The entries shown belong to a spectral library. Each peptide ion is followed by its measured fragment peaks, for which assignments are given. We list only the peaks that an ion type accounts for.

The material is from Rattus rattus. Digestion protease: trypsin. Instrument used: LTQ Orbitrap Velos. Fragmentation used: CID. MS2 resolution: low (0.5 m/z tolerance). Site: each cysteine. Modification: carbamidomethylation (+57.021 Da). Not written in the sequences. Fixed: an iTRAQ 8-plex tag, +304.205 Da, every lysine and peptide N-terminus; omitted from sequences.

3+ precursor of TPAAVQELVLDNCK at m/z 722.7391
406.3 327 b1+
451.4 347 y1+
452.4 70 y1+ 13C
477.2 82 y5++
492.5 117 b7-H2O++
501.4 937 b7++
558.0 999 b8++
574.4 69 b3+
607.6 901 b9++
611.4 294 y2+
612.4 78 y2+ 13C
645.4 182 b4+
663.8 75 b10++
725.4 58 y3+
744.5 327 b5+
745.5 81 b5+ 13C
778.7 55 b12++
822.5 76 y4-H2O+
823.5 167 y4-NH3+ or y12-H2O++
840.5 883 y4+
841.5 289 y4+ 13C
858.8 373 b13++
872.6 111 b6+
935.5 65 y5-H2O+
936.5 133 y5-NH3+
953.6 580 y5+
954.6 234 y5+ 13C
1001.6 292 b7+
1002.6 113 b7+ 13C
1052.5 132 y6+
1053.6 65 y6+ 13C
1114.7 152 b8+
1115.6 72 b8+ 13C
1213.7 177 b9+
1214.7 97 b9+ 13C
Match confidence: 0.99

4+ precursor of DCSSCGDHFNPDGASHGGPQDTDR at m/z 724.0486
391.2 477 y3+
420.3 381 b1+
535.3 263 y10++
599.4 521 y12++
612.4 394 b8++
634.3 196 y5+
731.4 221 y6+
743.1 564 b10++ or y21+++
788.4 320 y7+
836.1 329 y16++
845.4 999 y8+
846.4 299 y8+ 13C
849.1 531 b12++
913.1 262 b14++
947.6 449 b15-H2O++
1086.5 362 b7+
Match confidence: 0.99